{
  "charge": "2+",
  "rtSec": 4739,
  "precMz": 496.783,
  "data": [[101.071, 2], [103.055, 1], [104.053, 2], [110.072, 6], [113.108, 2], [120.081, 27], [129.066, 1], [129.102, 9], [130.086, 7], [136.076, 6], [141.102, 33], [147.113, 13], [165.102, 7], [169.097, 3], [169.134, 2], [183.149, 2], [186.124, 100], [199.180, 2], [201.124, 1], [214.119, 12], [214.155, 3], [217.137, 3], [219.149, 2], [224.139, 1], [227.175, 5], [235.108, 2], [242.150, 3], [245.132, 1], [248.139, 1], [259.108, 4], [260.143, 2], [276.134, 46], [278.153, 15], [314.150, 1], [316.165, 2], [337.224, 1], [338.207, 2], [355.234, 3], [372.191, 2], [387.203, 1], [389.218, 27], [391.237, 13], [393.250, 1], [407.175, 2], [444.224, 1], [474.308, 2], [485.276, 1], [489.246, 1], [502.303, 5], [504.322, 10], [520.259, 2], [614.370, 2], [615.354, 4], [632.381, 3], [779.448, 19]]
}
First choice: (cam)-GVFQILMK, probability 75%
Measured neutral mass: 991.551 Da
Fragment assignments: 101.071 imm(Q), 104.053 imm(M), 120.081 imm(F), 129.102 y1-H2O, 130.086 y1-NH3, 147.113 y1, 186.124 a2, 199.180 internal-IL-CO, 214.119 b2, 214.155 internal-QI-CO, 217.137 internal-LM-CO, 227.175 internal-IL, 242.150 internal-QI, 245.132 internal-LM, 248.139 internal-FQ-CO, 260.143 y2-H2O, 276.134 internal-FQ, 278.153 y2, 355.234 internal-QIL, 389.218 internal-FQI, 391.237 y3, 489.246 b4, 502.303 internal-FQIL, 504.322 y4, 615.354 y5-NH3, 632.381 y5, 779.448 y6

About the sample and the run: The origin of the sample is Mus musculus. The study measures protein turnover and expression of intestinal epithelial cell proteins in mice by in vivo stable isotope labelling over time. Five intestinal segments are compared, and germ-free mice are compared with conventionally raised mice. The sample: fraction: SAX fraction pH 3. Digestion protease: trypsin. MS2 fragmentation method: HCD.